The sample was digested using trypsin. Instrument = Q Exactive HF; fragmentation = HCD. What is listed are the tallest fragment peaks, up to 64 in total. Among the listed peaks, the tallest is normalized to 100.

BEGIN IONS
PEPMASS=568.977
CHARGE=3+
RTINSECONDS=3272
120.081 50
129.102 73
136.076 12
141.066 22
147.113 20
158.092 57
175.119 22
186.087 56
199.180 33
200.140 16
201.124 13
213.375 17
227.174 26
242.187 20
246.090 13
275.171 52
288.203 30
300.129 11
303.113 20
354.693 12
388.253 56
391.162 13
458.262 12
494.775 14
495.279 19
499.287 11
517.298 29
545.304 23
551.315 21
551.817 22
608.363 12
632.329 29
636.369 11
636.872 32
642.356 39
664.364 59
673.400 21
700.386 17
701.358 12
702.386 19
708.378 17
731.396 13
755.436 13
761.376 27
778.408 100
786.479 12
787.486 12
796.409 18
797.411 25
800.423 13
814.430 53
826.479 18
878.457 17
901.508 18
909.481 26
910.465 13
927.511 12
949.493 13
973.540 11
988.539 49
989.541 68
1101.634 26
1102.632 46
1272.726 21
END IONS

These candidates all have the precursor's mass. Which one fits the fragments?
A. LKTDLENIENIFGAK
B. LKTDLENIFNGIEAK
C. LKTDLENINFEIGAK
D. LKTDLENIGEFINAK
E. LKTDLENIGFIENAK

Candidate C: LKTDLENINFEIGAK. Compare the matched b and y ions: 10 for A, 9 for B, 12 for C, 8 for D and 8 for E.

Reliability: 99%
Ions assigned: 147.113 -> y1 | 275.171 -> y3 | 388.253 -> y4 | 517.298 -> y5 | 664.364 -> y6 | 778.408 -> y7 | 796.409 -> y14++ | 242.187 -> b2 | 458.262 -> b4 | 700.386 -> b6 | 814.430 -> b7 | 927.511 -> b8 | 129.102 -> y1-H2O | 200.140 -> y2-H2O | 201.124 -> y2-NH3 | 499.287 -> y5-H2O | 761.376 -> y7-NH3 | 797.411 -> b7-NH3 | 391.162 -> internal NFE | 120.081 -> immonium F
Probably mixed in: NANMGLISDIKQELR (3+), giving 175.119 -> y1 | 186.087 -> b2 | 288.203 -> y2 | 300.129 -> b3 | 545.304 -> y4 | 673.400 -> y5 | 786.479 -> y6 | 901.508 -> y7 | 988.539 -> y8